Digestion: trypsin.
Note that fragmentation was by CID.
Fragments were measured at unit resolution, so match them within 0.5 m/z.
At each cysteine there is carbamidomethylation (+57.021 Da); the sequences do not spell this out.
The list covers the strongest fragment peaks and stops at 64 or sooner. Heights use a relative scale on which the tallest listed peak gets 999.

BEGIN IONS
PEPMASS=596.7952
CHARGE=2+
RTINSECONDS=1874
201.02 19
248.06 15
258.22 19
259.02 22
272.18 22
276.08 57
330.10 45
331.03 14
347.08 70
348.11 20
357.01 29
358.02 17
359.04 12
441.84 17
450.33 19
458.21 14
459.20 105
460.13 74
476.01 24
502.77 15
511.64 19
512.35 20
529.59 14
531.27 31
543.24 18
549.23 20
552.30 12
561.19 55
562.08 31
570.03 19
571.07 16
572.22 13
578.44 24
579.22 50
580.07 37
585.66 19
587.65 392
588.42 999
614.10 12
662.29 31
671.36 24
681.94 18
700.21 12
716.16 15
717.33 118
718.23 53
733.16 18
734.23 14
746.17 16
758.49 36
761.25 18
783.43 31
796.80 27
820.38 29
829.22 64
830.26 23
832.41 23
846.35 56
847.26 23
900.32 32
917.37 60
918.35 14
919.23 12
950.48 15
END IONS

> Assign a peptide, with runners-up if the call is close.
QFAEEQLAEK [0.99]

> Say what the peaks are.
459.20: b4-NH3 or y8(2+)
476.01: b4
587.65: precursor-H2O(2+)
717.33: y6
718.23: y6 isotope

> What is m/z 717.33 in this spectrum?
Identity of m/z 717.33: y6 - the last 6 residues (EQLAEK), charge 1+.